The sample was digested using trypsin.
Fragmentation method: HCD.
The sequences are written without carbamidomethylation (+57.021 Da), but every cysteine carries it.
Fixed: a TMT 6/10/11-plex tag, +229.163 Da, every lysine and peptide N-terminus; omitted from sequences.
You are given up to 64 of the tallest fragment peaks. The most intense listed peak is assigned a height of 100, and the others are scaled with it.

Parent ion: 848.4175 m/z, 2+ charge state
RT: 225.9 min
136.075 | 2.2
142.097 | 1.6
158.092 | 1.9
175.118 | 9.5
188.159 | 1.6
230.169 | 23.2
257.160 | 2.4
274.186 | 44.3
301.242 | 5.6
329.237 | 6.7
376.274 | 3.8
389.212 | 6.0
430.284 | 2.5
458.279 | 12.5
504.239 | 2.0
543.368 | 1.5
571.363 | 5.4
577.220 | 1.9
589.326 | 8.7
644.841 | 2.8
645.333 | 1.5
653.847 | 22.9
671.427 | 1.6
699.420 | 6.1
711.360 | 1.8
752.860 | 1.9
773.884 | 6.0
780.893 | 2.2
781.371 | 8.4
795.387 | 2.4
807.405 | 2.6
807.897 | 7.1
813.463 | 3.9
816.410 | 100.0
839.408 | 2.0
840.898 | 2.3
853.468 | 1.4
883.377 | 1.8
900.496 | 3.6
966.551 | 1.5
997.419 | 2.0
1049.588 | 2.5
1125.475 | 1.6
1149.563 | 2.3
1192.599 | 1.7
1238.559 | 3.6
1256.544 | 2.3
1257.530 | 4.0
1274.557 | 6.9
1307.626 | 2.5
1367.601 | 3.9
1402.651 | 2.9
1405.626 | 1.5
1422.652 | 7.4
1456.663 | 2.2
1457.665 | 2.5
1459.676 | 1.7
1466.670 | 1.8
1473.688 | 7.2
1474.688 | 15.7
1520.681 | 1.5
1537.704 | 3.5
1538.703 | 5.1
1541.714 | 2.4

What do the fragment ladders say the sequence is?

For the precursor at m/z 848.4175 in charge state 2+, the neutral mass is 1694.820 Da.

Start at 19.018 (water plus a proton) and follow the y series from the C-terminus:
y1 175.118: +156.100 = R
y2 274.186: +99.068 = V
y3 389.212: +115.026 = D
y4 504.239: +115.027 = D
y ion 883.377: +379.138 = a gap that this step does not resolve
y ion 997.419: +114.042 = N
y ion 1125.475: +128.056 = Q
y ion 1238.559: +113.084 = L/I
y ion 1367.601: +129.042 = E
From the end of the y ladder to the whole peptide (MH+): 328.23 = V with the terminal +229.16

b ions, from the N-terminus, starting at a proton (1.007):
b1 329.237: +328.230 = V with the terminal +229.16
b2 458.279: +129.042 = E
b3 571.363: +113.084 = L/I
b4 699.420: +128.057 = Q
b5 813.463: +114.043 = N
b6 900.496: +87.033 = S
b8 1192.599: +292.103 = a gap that may be E + Y (this step gives no order)
b9 1307.626: +115.027 = D
b10 1422.652: +115.026 = D
Taking water and the last b ion from MH+ leaves 255.17 = a gap that may be R + V (this step gives no order)

The steps fix VELQNS{292.103}DDVR, where a mass stands for residues that they leave open. Leu and Ile weigh the same, so both are written L.

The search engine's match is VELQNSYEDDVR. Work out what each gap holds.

YE accounts for the 292.103 gap (calc. 292.106).
The whole peptide comes to 1694.831 Da, against 1694.820 measured.

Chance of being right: 90%
Fragment matches: Imm-Y 136.08, y1-NH3 158.09, y1 175.12, cleaved tag 230.17, y2-NH3 257.16, y2 274.19, a1 301.24, b1 329.24, y3 389.21, a2 430.28, b2 458.28, y4 504.24, a3 543.37, b3 571.36, a4 671.43, b4 699.42, b5 813.46, p-H2O++ 839.41, y7 883.38, b6 900.50, y8 997.42, y9 1125.48, b8 1192.60, y10 1238.56, b9 1307.63, y11 1367.60, b10-NH3 1405.63, b10 1422.65